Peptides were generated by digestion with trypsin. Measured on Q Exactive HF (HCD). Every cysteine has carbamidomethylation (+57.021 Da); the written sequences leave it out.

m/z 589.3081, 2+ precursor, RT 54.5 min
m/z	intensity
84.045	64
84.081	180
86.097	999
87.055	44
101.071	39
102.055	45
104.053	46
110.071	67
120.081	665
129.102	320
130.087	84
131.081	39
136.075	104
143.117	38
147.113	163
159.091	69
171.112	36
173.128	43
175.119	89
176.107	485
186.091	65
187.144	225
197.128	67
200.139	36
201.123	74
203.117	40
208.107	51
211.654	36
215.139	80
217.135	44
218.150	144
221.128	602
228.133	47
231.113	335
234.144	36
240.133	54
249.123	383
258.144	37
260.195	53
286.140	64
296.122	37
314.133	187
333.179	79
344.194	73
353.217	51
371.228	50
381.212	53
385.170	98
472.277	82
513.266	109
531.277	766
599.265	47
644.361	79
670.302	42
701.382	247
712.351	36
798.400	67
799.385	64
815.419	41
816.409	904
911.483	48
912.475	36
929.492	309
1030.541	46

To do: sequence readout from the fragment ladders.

Precursor at m/z 589.3081 and 2+, hence neutral mass 1176.602 Da.

We read the y series from the C-terminus, starting from water plus a proton (19.018):
y1 147.113: +128.095 = K
y2 218.150: +71.037 = A
y3 333.179: +115.029 = D
y5 531.277: +198.098 = perhaps P + T (order unknown)
y6 644.361: +113.084 = L/I
y7 701.382: +57.021 = G
y8 816.409: +115.027 = maybe D
y9 929.492: +113.083 = L/I
y10 1030.541: +101.049 = T
Difference between MH+ and the last y ion: 147.07 = F

That gives FTL[115.027 Da]GL[198.098 Da]DAK; these steps do not settle the rest. L is written for L/I.

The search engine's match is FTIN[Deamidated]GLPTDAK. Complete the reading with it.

Gap 115.027 -> N[Deamidated] (115.027)
Gap 198.098 -> PT (198.100)
Calculated mass 1176.603 Da; observed 1176.602 Da.

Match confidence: 0.99
What each peak is: 84.081 -> immonium K-NH3 | 86.097 -> immonium L/I | 120.081 -> immonium F | 129.102 -> y(1)-H2O | 130.087 -> y(1)-NH3 | 143.117 -> int(GL-CO) | 147.113 -> y(1) | 171.112 -> int(GL) | 187.144 -> int(TI-CO) | 197.128 -> int(TI-H2O) | 200.139 -> y(2)-H2O | 201.123 -> y(2)-NH3 | 215.139 -> int(TI) | 218.150 -> y(2) | 221.128 -> a(2) | 231.113 -> b(2)-H2O | 249.123 -> b(2) | 286.140 -> int(IN[Deamidated]G) | 296.122 -> int(PTD-H2O) | 314.133 -> int(PTD) | 333.179 -> y(3) | 344.194 -> b(3)-H2O | 385.170 -> int(PTDA) | 513.266 -> y(5)-H2O | 531.277 -> y(5) | 644.361 -> y(6) | 701.382 -> y(7) | 798.400 -> y(8)-H2O | 799.385 -> y(8)-NH3 | 816.409 -> y(8) | 911.483 -> y(9)-H2O | 912.475 -> y(9)-NH3 | 929.492 -> y(9) | 1030.541 -> y(10)